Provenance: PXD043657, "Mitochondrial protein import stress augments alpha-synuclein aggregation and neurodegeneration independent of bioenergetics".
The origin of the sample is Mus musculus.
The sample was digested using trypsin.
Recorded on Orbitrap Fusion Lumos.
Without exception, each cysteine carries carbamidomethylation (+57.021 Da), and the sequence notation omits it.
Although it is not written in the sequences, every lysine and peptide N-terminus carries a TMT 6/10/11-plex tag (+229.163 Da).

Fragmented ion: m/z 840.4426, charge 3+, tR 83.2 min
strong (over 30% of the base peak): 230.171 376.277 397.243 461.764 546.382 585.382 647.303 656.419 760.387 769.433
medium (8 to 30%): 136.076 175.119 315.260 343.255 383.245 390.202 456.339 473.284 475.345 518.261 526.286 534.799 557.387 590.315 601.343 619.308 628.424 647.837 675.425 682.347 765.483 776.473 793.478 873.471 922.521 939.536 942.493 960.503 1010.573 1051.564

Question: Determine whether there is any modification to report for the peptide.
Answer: The answer is no.

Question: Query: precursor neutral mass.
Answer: Using (m/z − 1.00728) × 3, the mass is 2518.306 Da.

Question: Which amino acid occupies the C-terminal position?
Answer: K, that is, lysine.

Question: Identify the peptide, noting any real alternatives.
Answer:
1) LLEAHEEQNSEAYTEAVK	0.99

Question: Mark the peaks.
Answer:
m/z 376.277: y(1) +K
m/z 475.345: y(2) +V
m/z 546.382: y(3) +A
m/z 675.425: y(4) +E
m/z 776.473: y(5) +T
m/z 939.536: y(6) +Y
m/z 1010.573: y(7) +A
m/z 343.255: b(1) +L
m/z 456.339: b(2) +L
m/z 585.382: b(3) +E
m/z 656.419: b(4) +A
m/z 793.478: b(5) +H
m/z 397.243: b(5)^2
m/z 922.521: b(6) +E
m/z 461.764: b(6)^2
m/z 1051.564: b(7) +E
m/z 526.286: b(7)^2
m/z 590.315: b(8)^2 +Q
m/z 315.260: a(1)
m/z 557.387: a(3)
m/z 628.424: a(4)
m/z 765.483: a(5)
m/z 136.076: immonium Y
m/z 230.171: whole tag
Further peaks fit a co-eluting peptide: CQEILSVDCSTNNPAQANLR (3+), giving y(1) 175.119, y(4) 473.284, b(2) 518.261, y(5) 601.343, b(3) 647.303, b(4) 760.387, y(7) 769.433, b(5) 873.471, b(6) 960.503